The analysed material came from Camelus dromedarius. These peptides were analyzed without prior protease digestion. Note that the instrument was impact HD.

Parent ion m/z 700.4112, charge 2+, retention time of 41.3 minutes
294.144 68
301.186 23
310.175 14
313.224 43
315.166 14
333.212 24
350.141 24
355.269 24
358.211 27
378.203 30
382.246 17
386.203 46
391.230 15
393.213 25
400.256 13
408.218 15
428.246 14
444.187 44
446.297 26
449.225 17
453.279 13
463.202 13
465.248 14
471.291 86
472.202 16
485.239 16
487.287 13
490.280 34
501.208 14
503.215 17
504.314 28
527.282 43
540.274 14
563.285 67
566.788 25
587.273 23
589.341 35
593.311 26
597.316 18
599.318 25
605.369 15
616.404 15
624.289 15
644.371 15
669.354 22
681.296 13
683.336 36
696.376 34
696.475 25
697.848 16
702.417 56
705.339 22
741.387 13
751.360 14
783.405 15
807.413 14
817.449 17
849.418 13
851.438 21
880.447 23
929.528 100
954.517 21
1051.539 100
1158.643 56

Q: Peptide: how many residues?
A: Residue count: 14.

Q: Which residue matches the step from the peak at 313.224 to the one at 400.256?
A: The match is serine (S): gap 87.032, residue mass 87.032.

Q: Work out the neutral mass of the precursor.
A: By the relation M = (m/z − 1.00728) × 2, M is 1398.808 Da.

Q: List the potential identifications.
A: IKASAPESGLLSKV
Confidence: 0.99

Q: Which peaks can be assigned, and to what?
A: 333.212 is y3; 446.297 is y4; 616.404 is y6; 929.528 is y9; 1158.643 is y12; 313.224 is b3; 400.256 is b4; 471.291 is b5; 954.517 is b10; 382.246 is b4-H2O; 453.279 is b5-H2O; 358.211 is KASA internal

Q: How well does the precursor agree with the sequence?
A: That is an error of -0.3 ppm, since the calculated m/z is 700.4114.